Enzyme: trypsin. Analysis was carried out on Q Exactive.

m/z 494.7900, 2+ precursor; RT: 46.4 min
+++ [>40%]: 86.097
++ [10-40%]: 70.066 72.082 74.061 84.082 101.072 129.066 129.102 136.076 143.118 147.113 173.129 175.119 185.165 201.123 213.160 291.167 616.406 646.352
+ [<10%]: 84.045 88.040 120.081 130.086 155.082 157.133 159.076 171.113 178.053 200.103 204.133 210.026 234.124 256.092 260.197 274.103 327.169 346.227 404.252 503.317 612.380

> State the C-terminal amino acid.
The residue is lysine (K).

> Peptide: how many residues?
It has 10 residues.

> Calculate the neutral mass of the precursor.
The calculation (m/z − 1.00728) × 2 returns 987.565 Da.

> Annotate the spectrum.
147.113,y1 +K
204.133,y2 +G
291.167,y3 +S
404.252,y4 +I
503.317,y5 +V
616.406,y6 +L
274.103,b3 +GDT
129.102,y1-H2O
130.086,y1-NH3
256.092,b3-H2O
173.129,internal TV-CO
185.165,internal VL-CO
201.123,internal TV
213.160,internal VL
72.082,imm(V)
74.061,imm(T)
84.082,imm(K-NH3)
86.097,imm(L/I)
88.040,imm(D)

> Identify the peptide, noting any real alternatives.
  GDTVLVISGK (99%)

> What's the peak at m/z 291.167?
The ion observed at m/z 291.167 is y3. It represents the last 3 residues (SGK), charge 1+.

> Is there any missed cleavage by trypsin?
Zero missed sites.